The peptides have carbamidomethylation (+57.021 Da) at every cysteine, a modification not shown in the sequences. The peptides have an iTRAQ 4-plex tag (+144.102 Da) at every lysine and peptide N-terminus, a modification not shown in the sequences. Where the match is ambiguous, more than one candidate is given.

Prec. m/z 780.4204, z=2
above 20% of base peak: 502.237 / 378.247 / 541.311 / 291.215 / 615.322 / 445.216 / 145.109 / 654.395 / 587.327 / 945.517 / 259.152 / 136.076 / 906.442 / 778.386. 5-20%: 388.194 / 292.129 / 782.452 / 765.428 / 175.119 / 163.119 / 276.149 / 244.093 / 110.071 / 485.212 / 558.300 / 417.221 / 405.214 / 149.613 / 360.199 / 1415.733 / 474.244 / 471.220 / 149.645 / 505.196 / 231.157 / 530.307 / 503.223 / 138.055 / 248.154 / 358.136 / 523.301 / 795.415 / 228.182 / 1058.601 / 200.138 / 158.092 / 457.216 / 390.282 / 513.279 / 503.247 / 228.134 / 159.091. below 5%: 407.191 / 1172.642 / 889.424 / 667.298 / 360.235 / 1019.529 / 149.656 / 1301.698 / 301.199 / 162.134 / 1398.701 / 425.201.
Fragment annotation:
  291.215 y1
  378.247 y2
  541.311 y3
  654.395 y4
  782.452 y5
  945.517 y6
  1058.601 y7
  1172.642 y8
  1301.698 y9
  259.152 b1
  388.194 b2
  502.237 b3
  615.322 b4
  778.386 b5
  906.442 b6
  1019.529 b7
  360.235 y2-H2O
  523.301 y3-H2O
  765.428 y5-NH3
  485.212 b3-NH3
  889.424 b6-NH3
  231.157 a1
  360.199 a2
  474.244 a3
  587.327 a4
  200.138 int. NI-CO
  228.134 int. NI
  244.093 int. EN
  292.129 int. YQ
  405.214 int. IYQ
  136.076 imm(Y)
  145.109 cleaved tag
ID: NENIYQIYSK
ID confidence: high
Mods: only the fixed ones; Elemental formula: C65[13C]6H110N16[15N]2O21; Intensity explained: 73%; Cleavages seen: 9 of 9; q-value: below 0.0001; Organism: Mus musculus; Neutral mass: 1558.826 Da

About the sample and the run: The sample under study is from Mus musculus. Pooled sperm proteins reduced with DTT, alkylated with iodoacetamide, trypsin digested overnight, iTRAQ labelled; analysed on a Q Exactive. Experimental condition: material: sperm; itraq mix: Cmtm4 knockout and wild type. Proteolysis was carried out with trypsin. Analysis was carried out on Q Exactive.